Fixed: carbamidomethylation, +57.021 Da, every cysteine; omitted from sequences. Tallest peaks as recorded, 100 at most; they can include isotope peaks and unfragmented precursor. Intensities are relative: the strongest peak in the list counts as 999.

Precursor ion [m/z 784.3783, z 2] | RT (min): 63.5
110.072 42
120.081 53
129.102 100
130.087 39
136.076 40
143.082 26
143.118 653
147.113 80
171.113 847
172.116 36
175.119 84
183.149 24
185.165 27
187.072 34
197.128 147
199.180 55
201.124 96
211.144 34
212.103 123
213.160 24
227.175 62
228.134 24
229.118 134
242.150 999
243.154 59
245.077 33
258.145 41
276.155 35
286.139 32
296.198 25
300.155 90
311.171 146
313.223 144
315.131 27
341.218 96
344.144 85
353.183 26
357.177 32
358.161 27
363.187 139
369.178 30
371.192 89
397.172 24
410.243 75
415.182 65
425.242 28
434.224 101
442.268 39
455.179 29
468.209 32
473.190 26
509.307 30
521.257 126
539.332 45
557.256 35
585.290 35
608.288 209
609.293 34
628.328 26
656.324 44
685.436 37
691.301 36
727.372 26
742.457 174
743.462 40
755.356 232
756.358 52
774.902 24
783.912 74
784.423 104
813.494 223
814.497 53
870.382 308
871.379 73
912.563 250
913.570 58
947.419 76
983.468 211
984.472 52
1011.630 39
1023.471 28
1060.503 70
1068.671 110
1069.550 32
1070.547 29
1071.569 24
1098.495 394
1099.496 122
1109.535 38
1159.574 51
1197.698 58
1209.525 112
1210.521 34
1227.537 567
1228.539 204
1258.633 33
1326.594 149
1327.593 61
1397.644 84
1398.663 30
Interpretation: GLAVEDLDFSSASEK (confidence 0.99)
Mods: none
Mass error: +0.5 ppm
Backbone bonds with an ion: 13 of 14
Precursor neutral mass: 1566.742 Da
Residues whose order the peaks leave open: G1-L2
Annotation:
- b3, 242.150
- b2, 171.113
- a2, 143.118
- y11, 1227.537
- y10, 1098.495
- y8, 870.382
- y7, 755.356
- y9, 983.468
- y6, 608.288
- y11+i, 1228.539
- y12, 1326.594
- a4, 313.223
- y3, 363.187
- internal VE, 229.118
- y5, 521.257
- y10+i, 1099.496
- y11-H2O, 1209.525
- y4, 434.224
- y1-H2O, 129.102
- internal VE-CO, 201.124
- b4, 341.218
- internal AVE, 300.155
- internal VED, 344.144
- y13, 1397.644
- y1, 147.113
- y8+i, 871.379
- internal AVED, 415.182
- y12+i, 1327.593
- b3+i, 243.154
- immonium F, 120.081
- y7+i, 756.358
- y9+i, 984.472
- y2-H2O, 258.145
- y1-NH3, 130.087
- b2+i, 172.116
- y2, 276.155
- b6, 585.290
- y11-H2O+i, 1210.521
- y6+i, 609.293
- internal ED, 245.077
- y7-H2O^2, 369.178
- internal EDL, 358.161
- internal EDLD, 473.190
Probably co-isolated: PNVVVIGAQWGDEGK/2 at m/z 784.91, with b2 212.103, b3 311.171, b4 410.243, b5 509.307, y6 691.301, y9 947.419, y10 1060.503, y11 1159.574

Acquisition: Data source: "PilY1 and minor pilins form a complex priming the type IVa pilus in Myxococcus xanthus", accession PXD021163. Organism of origin: Myxococcus xanthus DK 1622. Recorded for this sample: strain: DK1622 derivative. Digest: trypsin. Run on Q Exactive.